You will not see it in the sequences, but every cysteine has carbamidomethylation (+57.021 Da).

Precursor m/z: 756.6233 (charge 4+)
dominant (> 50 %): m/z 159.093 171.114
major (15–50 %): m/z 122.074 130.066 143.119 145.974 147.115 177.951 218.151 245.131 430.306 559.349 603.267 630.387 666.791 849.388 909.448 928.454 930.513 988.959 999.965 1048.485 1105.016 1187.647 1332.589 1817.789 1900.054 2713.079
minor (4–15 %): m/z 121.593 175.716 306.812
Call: LGAGPDDAHEIMTHPFFASVNWAELVAK
ID confidence: fairly confident, 90%
Modified residues: none; Chemical formula: C138H203N35O40S; Monoisotopic mass: 3022.4647 Da; Error: -0.2 ppm; Intensity explained: 56%; Bonds covered: 8 of 27; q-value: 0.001; Protein match: non-specific serine/threonine protein kinase (LOC113495656, A0A7E5VPP5); Location: 391-418; Species: Trichoplusia ni
Fragment matches: 147.115 y(1) +K, 218.151 y(2) +A, 430.306 y(4) +LV, 559.349 y(5) +E, 630.387 y(6) +A, 930.513 y(8) +NW, 1187.647 y(11) +ASV, 171.114 b(2) +LG, 988.959 b(19)-H2O(2+), 143.119 a(2), 245.131 internal PF, 159.093 immonium W

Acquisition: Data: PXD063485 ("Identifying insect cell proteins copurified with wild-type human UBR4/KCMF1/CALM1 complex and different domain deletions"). Sample from Trichoplusia ni. Experimental condition: strain: High Five cells; material: purified recombinant human UBR4/KCMF1/CALM1 complex with copurified insect proteins; extract: HisTrap affinity and size-exclusion purification. Protease used: trypsin. Spectra from Orbitrap Exploris 480, fragmentation method HCD.